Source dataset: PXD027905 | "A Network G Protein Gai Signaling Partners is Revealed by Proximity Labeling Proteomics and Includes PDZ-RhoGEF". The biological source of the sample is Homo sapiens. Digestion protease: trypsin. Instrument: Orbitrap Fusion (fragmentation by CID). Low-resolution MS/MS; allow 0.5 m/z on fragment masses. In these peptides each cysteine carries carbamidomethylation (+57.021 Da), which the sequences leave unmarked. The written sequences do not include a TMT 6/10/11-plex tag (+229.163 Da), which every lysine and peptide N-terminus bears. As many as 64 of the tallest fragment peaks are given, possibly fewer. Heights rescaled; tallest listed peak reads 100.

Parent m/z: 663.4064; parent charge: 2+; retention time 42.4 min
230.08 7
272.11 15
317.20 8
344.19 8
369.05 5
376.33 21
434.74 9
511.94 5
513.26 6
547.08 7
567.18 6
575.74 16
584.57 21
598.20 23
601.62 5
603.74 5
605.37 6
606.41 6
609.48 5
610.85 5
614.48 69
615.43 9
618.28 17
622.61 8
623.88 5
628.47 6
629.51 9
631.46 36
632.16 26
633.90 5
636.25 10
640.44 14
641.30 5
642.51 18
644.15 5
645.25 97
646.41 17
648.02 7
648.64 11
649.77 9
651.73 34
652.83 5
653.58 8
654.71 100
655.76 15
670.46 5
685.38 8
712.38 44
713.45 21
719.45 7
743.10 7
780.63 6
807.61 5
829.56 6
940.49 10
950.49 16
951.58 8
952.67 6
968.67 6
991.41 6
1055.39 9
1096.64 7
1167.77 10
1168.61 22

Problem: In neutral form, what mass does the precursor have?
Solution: It is 1324.798 Da, since (m/z − 1.00728) × 2 gives that value.

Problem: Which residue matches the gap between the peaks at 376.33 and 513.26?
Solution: Here the gap is 136.93, a match for histidine (H) with its residue mass of 137.06.

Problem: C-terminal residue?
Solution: K = lysine.

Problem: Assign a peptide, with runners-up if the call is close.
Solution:
1. RIDAQHK (highly likely, 90%)

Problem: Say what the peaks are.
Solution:
y1: 376.33
y2: 513.26
y4: 712.38
y6: 940.49
b3: 614.48
b4: 685.38
b6: 950.49
prec-H2O++: 654.71
b3 M+1: 615.43
y4 M+1: 713.45
b6 M+1: 951.58

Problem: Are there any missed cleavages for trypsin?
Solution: 1; cleavage was missed after R1.